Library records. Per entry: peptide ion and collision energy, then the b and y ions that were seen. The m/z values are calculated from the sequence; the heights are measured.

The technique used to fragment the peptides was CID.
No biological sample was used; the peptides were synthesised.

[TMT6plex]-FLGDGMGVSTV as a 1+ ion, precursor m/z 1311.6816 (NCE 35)
1194.603 (0.260) [b10]
1093.555 (0.270) [b9]
1006.523 (0.730) [b8]
935.450 (0.030) [y10]
907.455 (0.360) [b7]
850.433 (0.250) [b6]
822.366 (0.090) [y9]
719.393 (0.110) [b5]
662.371 (1.000) [b4]
547.344 (0.070) [b3]
490.323 (0.100) [b2]
462.256 (0.020) [y5]
377.239 (0.030) [b1]

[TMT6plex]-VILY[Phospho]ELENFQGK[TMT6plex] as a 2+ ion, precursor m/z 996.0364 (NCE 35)
1662.834 (0.700) [y11]
1615.797 (0.110) [b11]
1558.776 (0.360) [b10]
1549.750 (0.580) [y10]
1436.666 (0.410) [y9]
1430.717 (0.350) [b9]
1283.649 (0.430) [b8]
1193.636 (0.400) [y8]
1169.606 (0.770) [b7]
1064.594 (0.540) [y7]
1040.563 (0.500) [b6]
951.510 (0.660) [y6]
927.479 (0.630) [b5]
831.921 (0.030) [y11(2+)]
822.467 (1.000) [y5]
798.436 (0.340) [b4]
718.837 (0.120) [y9(2+)]
708.424 (0.560) [y4]
561.356 (0.390) [y3]
555.407 (0.460) [b3]
442.323 (0.750) [b2]
433.297 (0.550) [y2]
376.276 (0.170) [y1]
329.239 (0.520) [b1]

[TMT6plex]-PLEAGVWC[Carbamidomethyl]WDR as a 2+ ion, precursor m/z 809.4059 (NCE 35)
1443.693 (0.860) [b10]
1328.666 (0.050) [b9]
1291.589 (0.160) [y10]
1178.505 (0.360) [y9]
1142.587 (0.280) [b8]
1049.462 (1.000) [y8]
982.556 (0.400) [b7]
978.425 (0.500) [y7]
921.404 (0.090) [y6]
822.335 (0.220) [y5]
796.477 (0.520) [b6]
697.408 (0.490) [b5]
640.387 (0.290) [b4]
636.256 (0.150) [y4]
569.350 (0.920) [b3]
525.235 (0.020) [y8(2+)]
476.225 (0.060) [y3]
440.307 (0.270) [b2]
411.671 (0.010) [y5(2+)]
327.223 (0.020) [b1]
290.146 (0.020) [y2]

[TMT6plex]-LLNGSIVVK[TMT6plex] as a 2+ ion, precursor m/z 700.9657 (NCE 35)
1058.677 (0.840) [y8]
1025.656 (0.630) [b8]
945.593 (0.930) [y7]
926.587 (0.800) [b7]
831.550 (0.610) [y6]
827.519 (0.580) [b6]
774.529 (0.230) [y5]
714.435 (0.450) [b5]
687.497 (0.320) [y4]
627.403 (0.260) [b4]
574.413 (0.750) [y3]
570.381 (0.530) [b3]
475.344 (0.890) [y2]
473.300 (0.060) [y7(2+)]
456.338 (0.590) [b2]
376.276 (1.000) [y1]
344.252 (0.080) [y4(2+)]
343.254 (0.860) [b1]

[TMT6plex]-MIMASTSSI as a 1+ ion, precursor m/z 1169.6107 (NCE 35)
1038.516 (0.710) [b8]
951.484 (0.800) [b7]
864.452 (0.780) [b6]
809.407 (0.060) [y8]
763.404 (0.870) [b5]
696.323 (0.030) [y7]
676.372 (1.000) [b4]
605.335 (0.990) [b3]
565.283 (0.030) [y6]
494.246 (0.010) [y5]
474.295 (0.700) [b2]
361.211 (0.260) [b1]

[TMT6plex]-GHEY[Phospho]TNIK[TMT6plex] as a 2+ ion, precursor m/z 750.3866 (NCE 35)
1213.582 (0.200) [y7]
1124.498 (0.680) [b7]
1076.523 (0.140) [y6]
1011.413 (0.440) [b6]
947.480 (0.460) [y5]
897.371 (0.170) [b5]
796.323 (0.200) [b4]
704.450 (0.360) [y4]
607.294 (0.480) [y7(2+)]
603.403 (0.290) [y3]
562.752 (0.090) [b7(2+)]
553.293 (0.710) [b3]
538.765 (0.040) [y6(2+)]
506.210 (0.060) [b6(2+)]
489.360 (0.390) [y2]
474.244 (0.050) [y5(2+)]
449.189 (0.060) [b5(2+)]
424.251 (0.460) [b2]
398.665 (0.020) [b4(2+)]
376.276 (1.000) [y1]
352.729 (0.020) [y4(2+)]
287.192 (0.230) [b1]

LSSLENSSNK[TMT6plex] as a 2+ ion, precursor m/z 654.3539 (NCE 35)
1107.584 (0.030) [y8]
1020.552 (0.030) [y7]
932.432 (0.060) [b9]
907.468 (0.530) [y6]
818.389 (0.040) [b8]
778.426 (1.000) [y5]
731.357 (0.100) [b7]
664.383 (0.590) [y4]
644.325 (0.090) [b6]
597.812 (0.060) [y9(2+)]
577.351 (0.800) [y3]
554.296 (0.370) [y8(2+)]
530.282 (0.180) [b5]
510.780 (0.140) [y7(2+)]
490.319 (0.530) [y2]
454.238 (0.050) [y6(2+)]
401.239 (0.040) [b4]
389.716 (0.030) [y5(2+)]
376.276 (0.390) [y1]
288.155 (0.040) [b3]
201.123 (0.030) [b2]

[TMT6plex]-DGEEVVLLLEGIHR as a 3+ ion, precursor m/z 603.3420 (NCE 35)
1496.841 (0.020) [b12]
1197.693 (0.020) [b9]
1084.609 (0.200) [b8]
1049.647 (0.030) [y9]
971.525 (0.580) [b7]
950.578 (0.220) [y8]
858.441 (0.880) [b6]
837.494 (0.500) [y7]
817.454 (0.430) [b13(2+)]
759.372 (0.670) [b5]
732.414 (0.040) [y13(2+)]
724.410 (1.000) [y6]
660.304 (0.280) [b4]
639.382 (0.020) [y11(2+)]
611.326 (0.700) [y5]
574.861 (0.100) [y10(2+)]
531.261 (0.030) [b3]
525.327 (0.110) [y9(2+)]
482.283 (0.920) [y4]
475.793 (0.140) [y8(2+)]
425.262 (0.140) [y3]
419.251 (0.130) [y7(2+)]
402.219 (0.010) [b2]
362.709 (0.100) [y6(2+)]
345.197 (0.030) [b1]
312.178 (0.150) [y2]
306.167 (0.010) [y5(2+)]
241.645 (0.020) [y4(2+)]
213.135 (0.010) [y3(2+)]
175.119 (0.040) [y1]

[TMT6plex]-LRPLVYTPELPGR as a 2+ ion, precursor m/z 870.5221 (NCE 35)
1565.925 (0.100) [b12]
1411.851 (0.340) [b10]
1397.790 (0.010) [y12]
1298.767 (1.000) [b9]
1241.689 (0.810) [y11]
1144.636 (0.020) [y10]
1072.672 (0.170) [b7]
1031.552 (0.040) [y9]
971.624 (0.060) [b6]
932.484 (0.070) [y8]
808.561 (0.090) [b5]
783.466 (0.090) [b12(2+)]
769.420 (0.070) [y7]
754.956 (0.030) [b11(2+)]
709.492 (0.030) [b4]
706.429 (0.230) [b10(2+)]
699.399 (0.060) [y12(2+)]
668.373 (0.130) [y6]
649.887 (0.340) [b9(2+)]
621.348 (0.010) [y11(2+)]
585.366 (0.030) [b8(2+)]
571.320 (0.020) [y5]
536.839 (0.030) [b7(2+)]
499.355 (0.210) [b2]
486.316 (0.010) [b6(2+)]
442.277 (0.690) [y4]
343.254 (0.080) [b1]
329.193 (0.100) [y3]

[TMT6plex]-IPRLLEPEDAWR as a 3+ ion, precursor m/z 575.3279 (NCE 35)
1363.778 (0.010) [b10]
1128.568 (0.020) [y9]
1015.484 (0.010) [y8]
951.619 (0.030) [b6]
902.400 (0.020) [y7]
775.432 (0.120) [b11(2+)]
773.358 (0.260) [y6]
691.365 (0.100) [y11(2+)]
682.393 (0.240) [b10(2+)]
676.305 (0.020) [y5]
646.874 (1.000) [b9(2+)]
589.361 (0.070) [b8(2+)]
547.262 (0.090) [y4]
508.246 (0.020) [y8(2+)]
476.313 (0.370) [b6(2+)]
432.235 (0.390) [y3]
411.792 (0.040) [b5(2+)]
387.182 (0.030) [y6(2+)]
361.198 (0.010) [y2]
355.250 (0.010) [b4(2+)]
343.254 (0.070) [b1]
298.708 (0.050) [b3(2+)]
175.119 (0.030) [y1]

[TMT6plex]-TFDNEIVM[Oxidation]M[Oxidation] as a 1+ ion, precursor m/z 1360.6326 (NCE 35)
1195.587 (0.480) [b8]
1048.551 (1.000) [b7]
1030.422 (0.030) [y8]
949.483 (0.750) [b6]
836.399 (0.440) [b5]
768.327 (0.010) [y6]
707.356 (0.070) [b4]
593.313 (0.400) [b3]
478.286 (0.020) [b2]

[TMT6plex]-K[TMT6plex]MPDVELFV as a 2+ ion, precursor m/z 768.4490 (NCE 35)
1271.743 (0.030) [b7]
1158.659 (0.030) [b6]
1029.617 (0.020) [b5]
930.548 (0.030) [b4]
818.429 (0.020) [y7]
718.469 (0.080) [b2]
709.910 (0.770) [b8(2+)]
636.375 (1.000) [b7(2+)]
587.428 (0.030) [b1]
579.833 (0.360) [b6(2+)]
515.312 (0.060) [b5(2+)]
465.778 (0.360) [b4(2+)]
265.155 (0.010) [y2]

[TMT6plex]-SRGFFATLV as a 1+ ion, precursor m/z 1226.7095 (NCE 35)
1109.630 (1.000) [b8]
996.546 (0.240) [b7]
910.515 (0.120) [y8]
895.499 (0.240) [b6]
824.462 (0.080) [b5]
754.413 (0.010) [y7]
697.392 (0.020) [y6]
677.393 (0.080) [b4]
530.325 (0.030) [b3]
473.303 (0.260) [b2]